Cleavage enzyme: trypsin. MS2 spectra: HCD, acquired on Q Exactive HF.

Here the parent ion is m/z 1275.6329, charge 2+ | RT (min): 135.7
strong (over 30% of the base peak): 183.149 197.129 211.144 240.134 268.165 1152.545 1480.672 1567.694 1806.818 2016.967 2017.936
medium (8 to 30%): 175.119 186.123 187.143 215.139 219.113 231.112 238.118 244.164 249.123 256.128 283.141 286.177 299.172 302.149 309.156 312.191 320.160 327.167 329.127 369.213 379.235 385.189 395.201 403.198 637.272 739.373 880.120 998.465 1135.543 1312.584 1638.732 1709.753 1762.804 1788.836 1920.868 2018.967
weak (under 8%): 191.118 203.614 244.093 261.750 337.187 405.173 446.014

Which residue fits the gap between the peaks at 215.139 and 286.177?
Here the gap is 71.038, a match for alanine (A) with its residue mass of 71.037.

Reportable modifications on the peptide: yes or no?
Yes, the following: carbamidomethylation on C14.

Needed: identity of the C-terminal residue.
The residue is arginine (R).

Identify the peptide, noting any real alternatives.
ITAFTPLPAASPAC[Carbamidomethyl]PGGAMTAATGYR - 99%

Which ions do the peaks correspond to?
m/z 175.119: y1
m/z 395.201: y3
m/z 739.373: y7
m/z 998.465: y10
m/z 1152.545: y12
m/z 1312.584: y13
m/z 1480.672: y15
m/z 1567.694: y16
m/z 1638.732: y17
m/z 1709.753: y18
m/z 1806.818: y19
m/z 2016.967: y21
m/z 215.139: b2
m/z 286.177: b3
m/z 1788.836: y19-18
m/z 197.129: b2-18
m/z 268.165: b3-18
m/z 187.143: a2
m/z 183.149: int. PL-28
m/z 191.118: int. AF-28
m/z 211.144: int. PL
m/z 219.113: int. AF
m/z 231.112: int. FT-18
m/z 238.118: int. ASP-18
m/z 240.134: int. PAA
m/z 249.123: int. FT
m/z 256.128: int. ASP
m/z 283.141: int. PGGA
m/z 302.149: int. TAF-18
m/z 312.191: int. TPL
m/z 320.160: int. TAF
m/z 327.167: int. PAAS
m/z 329.127: int. PAC[Carbamidomethyl]
m/z 379.235: int. PLPA

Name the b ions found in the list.
b2 and b3.